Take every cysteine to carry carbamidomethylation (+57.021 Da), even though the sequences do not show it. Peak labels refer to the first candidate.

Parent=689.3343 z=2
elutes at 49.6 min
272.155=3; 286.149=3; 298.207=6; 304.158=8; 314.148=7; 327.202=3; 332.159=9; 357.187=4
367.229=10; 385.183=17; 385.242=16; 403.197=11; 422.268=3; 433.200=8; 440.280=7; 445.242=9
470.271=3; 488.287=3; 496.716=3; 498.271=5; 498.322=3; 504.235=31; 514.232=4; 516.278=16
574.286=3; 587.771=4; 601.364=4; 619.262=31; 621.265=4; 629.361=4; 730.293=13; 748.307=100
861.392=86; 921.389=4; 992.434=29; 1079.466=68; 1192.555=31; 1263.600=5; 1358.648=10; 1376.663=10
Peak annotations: 304.158 y2+, 433.200 y3+, 504.235 y4+, 619.262 y5+, 748.307 y6+, 861.392 y7+, 992.434 y8+, 496.716 y8++, 1079.466 y9+, 1192.555 y10+, 1263.600 y11+, 298.207 b3+, 385.242 b4+, 516.278 b5+, 629.361 b6+, 286.149 y2-H2O+, 730.293 y6-H2O+, 587.771 y10-H2O++, 367.229 b4-H2O+, 498.271 b5-H2O+, 488.287 a5+, 1376.663 prec+, 314.148 int(LSM-H2O), 332.159 int(LSM), 403.197 int(ALSM), 445.242 int(LSMI)
ID: IALSMIEDAEER at M+1
Assignment confidence: 0.90
Modified residues: none
Theoretical neutral mass: 1375.6653 Da
Bonds covered: 10 of 11
Measured neutral mass: 1376.654 Da (M+1 peak)

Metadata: The digestion used trypsin.